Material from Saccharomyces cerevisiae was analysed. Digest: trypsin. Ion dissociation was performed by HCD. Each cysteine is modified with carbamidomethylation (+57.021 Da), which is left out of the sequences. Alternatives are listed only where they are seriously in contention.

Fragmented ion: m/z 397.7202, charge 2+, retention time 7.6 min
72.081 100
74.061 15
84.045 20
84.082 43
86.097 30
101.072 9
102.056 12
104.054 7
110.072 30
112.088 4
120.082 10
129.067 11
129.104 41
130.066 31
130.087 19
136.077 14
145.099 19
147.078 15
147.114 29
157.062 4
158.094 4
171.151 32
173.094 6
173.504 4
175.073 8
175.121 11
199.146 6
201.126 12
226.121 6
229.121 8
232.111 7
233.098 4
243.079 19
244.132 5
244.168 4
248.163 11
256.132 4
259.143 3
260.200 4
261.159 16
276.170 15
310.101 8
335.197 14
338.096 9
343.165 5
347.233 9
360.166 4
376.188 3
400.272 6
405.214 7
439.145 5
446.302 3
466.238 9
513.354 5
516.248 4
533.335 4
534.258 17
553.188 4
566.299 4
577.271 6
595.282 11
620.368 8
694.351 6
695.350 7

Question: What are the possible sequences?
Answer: SSSSVSLK
Match probability: 0.99

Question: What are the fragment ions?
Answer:
- immonium V, 72.081
- immonium K-NH3, 84.082
- immonium L/I, 86.097
- y1-H2O, 129.104
- y1-NH3, 130.087
- a2, 147.078
- y1, 147.114
- b2-H2O, 157.062
- b2, 175.073
- y2, 260.200
- y3, 347.233
- y4, 446.302
- y5, 533.335
- y6, 620.368

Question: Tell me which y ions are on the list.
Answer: y1, y2, y3, y4, y5 and y6.